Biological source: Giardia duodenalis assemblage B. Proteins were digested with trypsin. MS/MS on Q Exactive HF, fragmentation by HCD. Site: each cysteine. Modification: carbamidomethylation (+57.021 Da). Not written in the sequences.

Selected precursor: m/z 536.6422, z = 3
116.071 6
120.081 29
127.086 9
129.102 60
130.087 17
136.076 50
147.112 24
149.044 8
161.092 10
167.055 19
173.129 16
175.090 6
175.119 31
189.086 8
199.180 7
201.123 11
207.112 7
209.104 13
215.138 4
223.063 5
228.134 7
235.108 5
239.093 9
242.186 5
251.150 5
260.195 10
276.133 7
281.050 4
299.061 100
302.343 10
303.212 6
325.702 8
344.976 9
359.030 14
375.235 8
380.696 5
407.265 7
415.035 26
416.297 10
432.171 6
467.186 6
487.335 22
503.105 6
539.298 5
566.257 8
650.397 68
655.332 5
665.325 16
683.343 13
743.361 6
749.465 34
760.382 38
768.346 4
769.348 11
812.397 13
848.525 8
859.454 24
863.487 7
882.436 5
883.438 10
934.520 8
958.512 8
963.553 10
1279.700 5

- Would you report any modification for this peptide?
  None.

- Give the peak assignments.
  175.119 = y1 | 303.212 = y2 | 416.297 = y3 | 487.335 = y4 | 650.397 = y5 | 325.702 = y5^2 | 749.465 = y6 | 375.235 = y6^2 | 848.525 = y7 | 963.553 = y8 | 1279.700 = y11 | 760.382 = b7 | 380.696 = b7^2 | 859.454 = b8 | 958.512 = b9 | 743.361 = b7-NH3 | 432.171 = internal TSQD | 136.076 = immonium Y

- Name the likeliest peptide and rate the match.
  - KTVTSQDVVYALKR - 0.99

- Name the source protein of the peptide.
  Histone H4 (QR46_4848, A0A132NMD7), residues 76 to 89.